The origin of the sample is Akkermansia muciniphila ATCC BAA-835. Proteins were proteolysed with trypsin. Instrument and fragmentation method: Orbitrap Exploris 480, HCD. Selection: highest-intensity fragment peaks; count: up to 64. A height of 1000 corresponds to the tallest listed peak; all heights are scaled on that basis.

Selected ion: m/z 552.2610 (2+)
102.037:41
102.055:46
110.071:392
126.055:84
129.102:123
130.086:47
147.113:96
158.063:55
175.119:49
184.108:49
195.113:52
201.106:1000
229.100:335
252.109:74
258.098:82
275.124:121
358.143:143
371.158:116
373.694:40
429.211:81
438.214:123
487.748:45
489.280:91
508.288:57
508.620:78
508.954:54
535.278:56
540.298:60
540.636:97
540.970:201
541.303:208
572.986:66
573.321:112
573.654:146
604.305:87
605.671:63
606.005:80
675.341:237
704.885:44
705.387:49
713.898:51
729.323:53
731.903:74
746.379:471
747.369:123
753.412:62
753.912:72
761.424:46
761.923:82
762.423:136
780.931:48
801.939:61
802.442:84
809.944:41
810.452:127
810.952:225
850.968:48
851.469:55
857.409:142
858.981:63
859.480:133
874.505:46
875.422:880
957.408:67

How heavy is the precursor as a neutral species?
Take the m/z, subtract 1.00728, multiply what remains by 2, and you get 1102.507 Da.

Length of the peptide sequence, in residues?
10 residues in total.

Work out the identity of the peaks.
147.113 = y1, 489.280 = y4, 604.305 = y5, 675.341 = y6, 746.379 = y7, 373.694 = y7(2+), 875.422 = y8, 438.214 = y8(2+), 487.748 = y9(2+), 229.100 = b2, 358.143 = b3, 957.408 = b9, 129.102 = y1-H2O, 130.086 = y1-NH3, 857.409 = y8-H2O, 429.211 = y8-H2O(2+), 102.037 = a1, 201.106 = a2, 102.055 = immonium E

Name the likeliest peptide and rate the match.
(+26)-CVEAADRGEK
Confidence: strong